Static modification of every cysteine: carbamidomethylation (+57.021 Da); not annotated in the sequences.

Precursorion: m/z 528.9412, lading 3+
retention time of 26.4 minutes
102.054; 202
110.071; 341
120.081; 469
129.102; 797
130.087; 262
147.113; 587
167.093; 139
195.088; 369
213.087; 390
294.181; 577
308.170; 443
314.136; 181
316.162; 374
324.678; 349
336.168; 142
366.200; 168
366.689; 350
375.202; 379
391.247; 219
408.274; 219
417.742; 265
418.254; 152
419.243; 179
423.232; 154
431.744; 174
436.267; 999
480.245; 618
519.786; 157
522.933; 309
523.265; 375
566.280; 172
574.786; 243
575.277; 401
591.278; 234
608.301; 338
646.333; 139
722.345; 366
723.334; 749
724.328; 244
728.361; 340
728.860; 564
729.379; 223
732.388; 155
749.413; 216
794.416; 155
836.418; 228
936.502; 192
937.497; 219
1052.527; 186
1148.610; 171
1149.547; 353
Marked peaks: b4 436.27, y1-H2O 129.10, y6 723.33, y4 480.25, y1 147.11, y2 294.18, y13 2+ 728.86, imm(F) 120.08, y10 2+ 575.28, int PD 213.09, b7 2+ 375.20, p-NH3 3+ 523.27, b6-NH3 2+ 316.16, int GH 195.09, y10 1149.55, b7-NH3 2+ 366.69, b6 2+ 324.68, imm(H) 110.07, y5 608.30, p-H2O 3+ 522.93, y1-NH3 130.09, y5-NH3 591.28, y7 836.42, a4 408.27, imm(E) 102.05, int PDT 314.14, b4-NH3 419.24, b8 2+ 431.74, b7-H2O 2+ 366.20, b4-H2O 418.25, int GH-CO 167.09
Rank 1: KLGHPDTLN(deam)QGEFK
Reliability: 0.95
Molecular formula: C70H109N19O23; Monoisotopic mass: 1583.7944 Da; Mass error: +4.7 ppm; Intensity explained: 73%; Cleavages seen: 9 of 13; From protein: Protein S100-A9 (S100A9, P06702); Organism: Homo sapiens; Neutral mass: 1583.802 Da; Order not shown by the fragments: L2-H4, P5-D6, G11-E12

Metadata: Source organism: Homo sapiens. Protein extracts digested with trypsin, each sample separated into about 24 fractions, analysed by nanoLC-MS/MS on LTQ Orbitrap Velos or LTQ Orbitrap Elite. Fragmentation was carried out by HCD.